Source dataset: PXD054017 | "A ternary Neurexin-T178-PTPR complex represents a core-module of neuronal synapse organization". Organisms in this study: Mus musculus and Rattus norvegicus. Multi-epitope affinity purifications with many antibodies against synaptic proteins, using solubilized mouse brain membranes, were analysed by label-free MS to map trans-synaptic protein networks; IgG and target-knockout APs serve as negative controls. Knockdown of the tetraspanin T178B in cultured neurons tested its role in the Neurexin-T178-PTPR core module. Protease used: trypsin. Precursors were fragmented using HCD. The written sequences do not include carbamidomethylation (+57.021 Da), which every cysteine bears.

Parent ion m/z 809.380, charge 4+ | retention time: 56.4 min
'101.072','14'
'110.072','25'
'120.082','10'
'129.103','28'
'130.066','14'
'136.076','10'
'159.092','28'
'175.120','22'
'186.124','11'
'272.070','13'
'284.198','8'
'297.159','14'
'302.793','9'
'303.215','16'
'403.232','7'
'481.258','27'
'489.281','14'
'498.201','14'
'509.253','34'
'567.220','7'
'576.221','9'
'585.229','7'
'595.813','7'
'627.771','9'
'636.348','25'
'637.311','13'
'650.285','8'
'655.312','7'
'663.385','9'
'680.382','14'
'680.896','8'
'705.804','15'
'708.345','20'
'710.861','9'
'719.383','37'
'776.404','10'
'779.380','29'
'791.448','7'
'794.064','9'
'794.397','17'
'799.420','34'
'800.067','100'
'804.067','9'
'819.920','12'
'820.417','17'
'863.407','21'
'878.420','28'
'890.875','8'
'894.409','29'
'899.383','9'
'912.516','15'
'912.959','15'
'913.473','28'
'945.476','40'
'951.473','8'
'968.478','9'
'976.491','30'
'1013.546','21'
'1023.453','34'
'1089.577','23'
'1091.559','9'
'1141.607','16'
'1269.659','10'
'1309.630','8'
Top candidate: CQ(-nh3)VKDHEDSSLQWSNPAQQTLYFGEKR [uncertain] or CQVKDHEDSSLQ(-nh3)WSNPAQQTLYFGEKR [outside chance]
The doubt is over which residue is modified.
Neutral mass: 3233.491 Da
Matched peaks (best match): 101.072: immonium Q, 110.072: immonium H, 120.082: immonium F, 136.076: immonium Y, 159.092: immonium W, 175.120: y1+, 272.070: b2+, 297.159: int PAQ, 303.215: y2+, 489.281: y4+, 498.201: b8++, 576.221: b10-H2O++, 585.229: b10++, 636.348: y5+, 705.804: b12++, 710.861: y12-NH3++, 719.383: y12++, 776.404: y13++, 799.420: y6+, 819.920: y14++, 820.417: y14++ M+1, 890.875: b15-NH3++, 899.383: b15++, 912.959: y15++, 968.478: y16-NH3++, 1013.546: y8+, 1141.607: y9+, 1269.659: y10+